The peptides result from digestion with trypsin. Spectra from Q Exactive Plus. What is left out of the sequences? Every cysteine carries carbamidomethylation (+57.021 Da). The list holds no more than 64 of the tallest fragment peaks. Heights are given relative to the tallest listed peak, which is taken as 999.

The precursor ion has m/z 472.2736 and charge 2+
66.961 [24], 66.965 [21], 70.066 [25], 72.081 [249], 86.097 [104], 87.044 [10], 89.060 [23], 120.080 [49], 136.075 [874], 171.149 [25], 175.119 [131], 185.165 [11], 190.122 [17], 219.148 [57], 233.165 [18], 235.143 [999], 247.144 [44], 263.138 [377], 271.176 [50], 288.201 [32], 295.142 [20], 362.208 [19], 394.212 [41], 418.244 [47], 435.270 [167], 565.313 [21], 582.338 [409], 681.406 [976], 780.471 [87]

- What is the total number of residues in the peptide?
  The peptide has 7 residues.

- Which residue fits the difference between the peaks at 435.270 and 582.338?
  Measured gap 147.068 versus residue mass 147.068: a match to phenylalanine (F).

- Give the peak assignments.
  175.119 -> y1, 288.201 -> y2, 435.270 -> y3, 582.338 -> y4, 681.406 -> y5, 780.471 -> y6, 263.138 -> b2, 362.208 -> b3, 271.176 -> y2-NH3, 418.244 -> y3-NH3, 565.313 -> y4-NH3, 235.143 -> a2, 219.148 -> internal VF-CO, 247.144 -> internal VF, 295.142 -> internal FF, 394.212 -> internal VFF, 72.081 -> V immonium, 86.097 -> L/I immonium, 120.080 -> F immonium, 136.075 -> Y immonium

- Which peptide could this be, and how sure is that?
  #1 YVVFFIR (almost certain)

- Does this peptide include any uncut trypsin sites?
  Count: 0.

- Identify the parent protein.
  ADF-H domain-containing protein (NEZAVI_LOCUS66, A0A9P0E4W6), residues 40 to 46.

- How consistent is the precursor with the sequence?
  Error -0.1 ppm vs. calculated m/z 472.2736.